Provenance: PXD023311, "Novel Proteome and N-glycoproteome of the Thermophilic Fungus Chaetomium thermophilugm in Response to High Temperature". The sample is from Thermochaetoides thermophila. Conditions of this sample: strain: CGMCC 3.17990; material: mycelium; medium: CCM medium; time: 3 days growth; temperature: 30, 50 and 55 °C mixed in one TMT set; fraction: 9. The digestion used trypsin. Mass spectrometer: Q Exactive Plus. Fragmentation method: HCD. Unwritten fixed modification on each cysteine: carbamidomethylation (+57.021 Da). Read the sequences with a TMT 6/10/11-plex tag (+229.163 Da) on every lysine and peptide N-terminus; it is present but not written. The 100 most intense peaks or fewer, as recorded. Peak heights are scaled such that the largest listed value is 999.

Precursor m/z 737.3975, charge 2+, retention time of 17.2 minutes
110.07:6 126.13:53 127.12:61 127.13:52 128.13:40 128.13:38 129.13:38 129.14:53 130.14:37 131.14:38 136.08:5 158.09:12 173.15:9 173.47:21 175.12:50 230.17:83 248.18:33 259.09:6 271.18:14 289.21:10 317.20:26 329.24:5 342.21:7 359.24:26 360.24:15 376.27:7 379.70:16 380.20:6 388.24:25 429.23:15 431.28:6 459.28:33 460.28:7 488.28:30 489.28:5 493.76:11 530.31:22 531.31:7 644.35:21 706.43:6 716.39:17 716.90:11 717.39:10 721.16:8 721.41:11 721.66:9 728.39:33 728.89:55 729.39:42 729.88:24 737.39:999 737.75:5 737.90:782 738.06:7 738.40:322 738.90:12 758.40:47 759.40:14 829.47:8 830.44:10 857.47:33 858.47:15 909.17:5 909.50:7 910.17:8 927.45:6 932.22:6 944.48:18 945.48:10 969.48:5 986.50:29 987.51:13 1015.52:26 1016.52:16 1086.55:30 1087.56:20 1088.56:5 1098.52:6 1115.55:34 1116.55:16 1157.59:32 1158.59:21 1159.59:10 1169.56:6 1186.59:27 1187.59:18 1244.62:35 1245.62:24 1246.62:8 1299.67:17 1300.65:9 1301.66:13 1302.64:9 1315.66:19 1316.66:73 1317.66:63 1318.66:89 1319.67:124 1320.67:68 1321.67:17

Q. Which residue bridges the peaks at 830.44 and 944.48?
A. The residue matching the gap of 114.04 is asparagine (N), residue mass 114.04.

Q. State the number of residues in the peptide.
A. Its length is 12 residues.

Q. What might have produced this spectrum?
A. SAAANNVEEALR
Est. probability: 99%

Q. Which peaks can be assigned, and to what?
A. reporter (126.13); reporter (127.12); reporter (127.13); reporter (128.13); reporter (128.13); reporter (129.13); reporter (129.14); reporter (130.14); reporter (131.14); y1-17 (158.09); y1 (175.12); whole tag (230.17); EE internal (259.09); y2-17 (271.18); a1 (289.21); b1 (317.20); y3-17 (342.21); y3 (359.24); b2 (388.24); a3 (431.28); b3 (459.28); b3 isotope (460.28); y4 (488.28); y4 isotope (489.28); b4 (530.31); b4 isotope (531.31); b5 (644.35); y6 (716.39); parent-18^2 (728.39); parent-17^2 (728.89); parent-17^2 isotope (729.39); parent-17^2 2nd isotope (729.88); parent^2 (737.39); parent^2 isotope (737.90); parent^2 2nd isotope (738.40); parent^2 3rd isotope (738.90); b6 (758.40); b6 isotope (759.40); a7 (829.47); y7 (830.44); b7 (857.47); b7 isotope (858.47); y8-17 (927.45); y8 (944.48); y8 isotope (945.48); b8-17 (969.48); b8 (986.50); b8 isotope (987.51); y9 (1015.52); y9 isotope (1016.52); y10 (1086.55); a9 (1087.56); a9 isotope (1088.56); b9-17 (1098.52); b9 (1115.55); b9 isotope (1116.55); y11 (1157.59); a10 (1158.59); a10 isotope (1159.59); b10-17 (1169.56); b10 (1186.59); b10 isotope (1187.59); b11 (1299.67)

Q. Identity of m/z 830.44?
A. The identity of the m/z 830.44 peak is y7: the last 7 residues (NVEEALR), charge 1+.

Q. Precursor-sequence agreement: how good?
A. +1.2 ppm, based on a calculated m/z of 737.3966.

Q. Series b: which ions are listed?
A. b1, b2, b3, b4, b5, b6, b7, b8, b9, b10 and b11.